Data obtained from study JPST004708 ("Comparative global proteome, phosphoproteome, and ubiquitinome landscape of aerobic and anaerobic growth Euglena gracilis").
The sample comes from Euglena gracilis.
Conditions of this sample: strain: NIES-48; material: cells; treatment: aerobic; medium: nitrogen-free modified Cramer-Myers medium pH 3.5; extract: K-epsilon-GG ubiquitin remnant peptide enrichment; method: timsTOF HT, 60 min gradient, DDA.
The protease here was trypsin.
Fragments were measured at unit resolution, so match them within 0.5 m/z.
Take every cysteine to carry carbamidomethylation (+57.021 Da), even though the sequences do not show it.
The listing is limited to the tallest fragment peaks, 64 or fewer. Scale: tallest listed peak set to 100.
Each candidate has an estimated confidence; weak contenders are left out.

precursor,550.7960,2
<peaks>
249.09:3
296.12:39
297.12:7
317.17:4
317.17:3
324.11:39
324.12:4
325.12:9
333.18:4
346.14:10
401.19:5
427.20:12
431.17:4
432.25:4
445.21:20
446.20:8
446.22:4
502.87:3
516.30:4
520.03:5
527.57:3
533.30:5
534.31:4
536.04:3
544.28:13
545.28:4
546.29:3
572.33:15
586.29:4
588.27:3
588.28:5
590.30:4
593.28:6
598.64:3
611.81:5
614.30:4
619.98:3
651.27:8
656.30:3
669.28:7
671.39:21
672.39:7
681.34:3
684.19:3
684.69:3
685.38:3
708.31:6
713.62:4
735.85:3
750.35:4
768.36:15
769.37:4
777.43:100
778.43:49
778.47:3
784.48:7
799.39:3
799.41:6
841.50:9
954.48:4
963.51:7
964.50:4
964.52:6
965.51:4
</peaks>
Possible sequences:
1. HWPFTVVSK, 0.99
Elemental formula: C54H77N13O12
Monoisotopic mass: 1099.5815 Da
Bonds covered: 6 of 8
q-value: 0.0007
Protein: Heat shock protein 70 (Q6WGI4)
Precursor neutral mass: 1099.577 Da
Explained peaks:
<peaks>
249.09:3 (n/a)
296.12:39 (a2)
297.12:7 (n/a)
317.17:4 (n/a)
317.17:3 (n/a)
324.11:39 (b2)
324.12:4 (n/a)
325.12:9 (n/a)
333.18:4 (y3)
346.14:10 (n/a)
401.19:5 (n/a)
427.20:12 (n/a)
431.17:4 (n/a)
432.25:4 (y4)
445.21:20 (n/a)
446.20:8 (n/a)
446.22:4 (n/a)
502.87:3 (n/a)
516.30:4 (y5-NH3)
520.03:5 (n/a)
527.57:3 (n/a)
533.30:5 (y5)
534.31:4 (n/a)
536.04:3 (n/a)
544.28:13 (n/a)
545.28:4 (n/a)
546.29:3 (n/a)
572.33:15 (n/a)
586.29:4 (n/a)
588.27:3 (n/a)
588.28:5 (n/a)
590.30:4 (n/a)
593.28:6 (n/a)
598.64:3 (n/a)
611.81:5 (n/a)
614.30:4 (n/a)
619.98:3 (n/a)
651.27:8 (b5-H2O)
656.30:3 (n/a)
669.28:7 (b5)
671.39:21 (n/a)
672.39:7 (n/a)
681.34:3 (n/a)
684.19:3 (n/a)
684.69:3 (n/a)
685.38:3 (n/a)
708.31:6 (n/a)
713.62:4 (n/a)
735.85:3 (n/a)
750.35:4 (b6-H2O)
768.36:15 (b6)
769.37:4 (b6 13C)
777.43:100 (y7)
778.43:49 (y7 13C)
778.47:3 (n/a)
784.48:7 (n/a)
799.39:3 (n/a)
799.41:6 (n/a)
841.50:9 (n/a)
954.48:4 (b8)
963.51:7 (y8)
964.50:4 (y8 13C)
964.52:6 (n/a)
965.51:4 (n/a)
</peaks>